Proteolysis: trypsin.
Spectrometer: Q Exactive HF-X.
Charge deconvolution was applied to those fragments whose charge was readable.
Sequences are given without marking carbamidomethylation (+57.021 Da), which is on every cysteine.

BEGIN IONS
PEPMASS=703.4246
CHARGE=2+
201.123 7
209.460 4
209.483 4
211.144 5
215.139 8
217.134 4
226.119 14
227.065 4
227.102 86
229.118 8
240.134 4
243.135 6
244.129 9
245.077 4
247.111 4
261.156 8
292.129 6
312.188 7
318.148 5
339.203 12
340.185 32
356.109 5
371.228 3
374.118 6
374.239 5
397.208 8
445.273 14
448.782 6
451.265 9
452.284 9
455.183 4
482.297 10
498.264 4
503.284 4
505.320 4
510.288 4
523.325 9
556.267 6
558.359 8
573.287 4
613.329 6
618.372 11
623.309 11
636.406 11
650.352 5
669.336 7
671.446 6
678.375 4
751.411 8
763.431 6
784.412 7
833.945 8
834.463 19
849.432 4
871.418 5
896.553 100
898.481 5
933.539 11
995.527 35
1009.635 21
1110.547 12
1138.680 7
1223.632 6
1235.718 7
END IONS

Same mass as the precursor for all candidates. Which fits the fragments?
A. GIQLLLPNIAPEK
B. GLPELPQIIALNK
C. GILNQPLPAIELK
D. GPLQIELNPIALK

(B)

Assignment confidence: 99%
Identified fragments: 244.129 y2-NH3; 261.156 y2; 339.203 internal-LPQ; 340.185 internal-LPE; 374.239 y3; 397.208 b4; 445.273 y4; 448.782 y8^2; 452.284 internal-LPQI; 482.297 a5; 505.320 y9^2; 510.288 b5; 523.325 internal-PQIIA; 558.359 y5; 618.372 y11^2; 636.406 internal-PQIIAL; 671.446 y6; 678.375 internal-PELPQI; 896.553 y8; 1009.635 y9; 1138.680 y10; 1235.718 y11